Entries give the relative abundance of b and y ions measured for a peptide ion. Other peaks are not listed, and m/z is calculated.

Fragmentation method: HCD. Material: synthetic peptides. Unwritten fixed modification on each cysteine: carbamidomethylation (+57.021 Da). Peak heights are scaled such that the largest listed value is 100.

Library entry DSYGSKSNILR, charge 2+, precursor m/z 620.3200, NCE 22
175.119=5% "y1"
288.203=3% "y2"
366.130=1% "b3"
437.759=8% "y8 2+"
510.183=3% "b5"
519.291=14% "y9 2+"
562.807=100% "y10 2+"
638.278=3% "b6"
725.310=1% "b7"
730.457=6% "y6"
817.489=6% "y7"
874.510=17% "y8"
952.437=1% "b9"
1037.574=1% "y9"
1065.521=4% "b10"

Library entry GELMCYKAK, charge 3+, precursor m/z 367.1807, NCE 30
147.113=19% "y1"
187.071=41% "b2"
218.150=21% "y2"
300.155=2% "b3"
335.173=29% "y5 2+"
346.245=21% "y3"
400.693=29% "y6 2+"
457.235=5% "y7 2+"
509.308=39% "y4"
669.339=100% "y5"
800.379=40% "y6"

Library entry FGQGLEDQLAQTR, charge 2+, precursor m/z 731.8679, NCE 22
175.119=13% "y1"
205.097=6% "b2"
276.167=35% "y2"
333.156=31% "b3"
390.177=13% "b4"
404.225=37% "y3"
475.262=67% "y4"
503.261=24% "b5"
588.346=26% "y5"
629.823=67% "y11 2+"
632.304=18% "b6"
658.334=28% "y12 2+"
716.405=23% "y6"
747.331=11% "b7"
831.432=58% "y7"
875.389=10% "b8"
960.474=100% "y8"
988.473=19% "b9"
1059.510=17% "b10"
1073.559=24% "y9"
1130.580=74% "y10"
1187.569=18% "b11"
1288.617=6% "b12"
1315.660=2% "y12"

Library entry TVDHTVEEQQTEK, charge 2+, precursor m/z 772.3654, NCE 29
147.113=30% "y1"
201.123=18% "b2"
276.155=21% "y2"
316.150=7% "b3"
377.203=31% "y3"
453.209=40% "b4"
456.209=3% "b8 2+"
505.262=12% "y4"
520.238=6% "b9 2+"
554.257=39% "b5"
584.267=10% "b10 2+"
614.794=76% "y10 2+"
633.320=21% "y5"
634.791=2% "b11 2+"
653.325=20% "b6"
672.307=88% "y11 2+"
699.313=2% "b12 2+"
721.842=8% "y12 2+"
762.363=31% "y6"
782.368=20% "b7"
891.405=56% "y7"
911.411=23% "b8"
990.474=72% "y8"
1039.469=23% "b9"
1091.521=100% "y9"
1167.528=19% "b10"
1228.580=12% "y10"
1268.575=6% "b11"
1343.607=29% "y11"
1397.618=10% "b12"